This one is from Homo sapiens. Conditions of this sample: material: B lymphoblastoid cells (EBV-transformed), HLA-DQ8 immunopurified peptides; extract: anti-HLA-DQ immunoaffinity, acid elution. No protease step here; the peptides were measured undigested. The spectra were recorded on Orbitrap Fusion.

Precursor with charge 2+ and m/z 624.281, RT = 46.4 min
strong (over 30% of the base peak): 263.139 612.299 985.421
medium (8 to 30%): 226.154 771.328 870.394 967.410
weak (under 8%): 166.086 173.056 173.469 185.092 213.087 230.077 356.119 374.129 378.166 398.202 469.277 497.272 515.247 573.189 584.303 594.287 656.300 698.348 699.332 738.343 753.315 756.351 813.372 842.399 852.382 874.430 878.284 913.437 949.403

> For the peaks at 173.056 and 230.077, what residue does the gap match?
That is a gap of 57.021, so it matches glycine (G) (residue mass 57.021).

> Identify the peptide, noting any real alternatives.
DGGGSPKGDVDPF
Confidence in the match: very strong

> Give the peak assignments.
166.086 y1; 173.056 b2; 185.092 internal-SP; 213.087 internal-DP; 226.154 internal-PK; 230.077 b3; 263.139 y2; 356.119 b5-18; 374.129 b5; 378.166 y3; 398.202 internal-PKGD; 497.272 internal-PKGDV; 612.299 internal-PKGDVD; 656.300 b8; 753.315 b9-18; 771.328 b9; 842.399 a10; 852.382 b10-18; 870.394 b10; 874.430 y8; 967.410 b11-18; 985.421 b11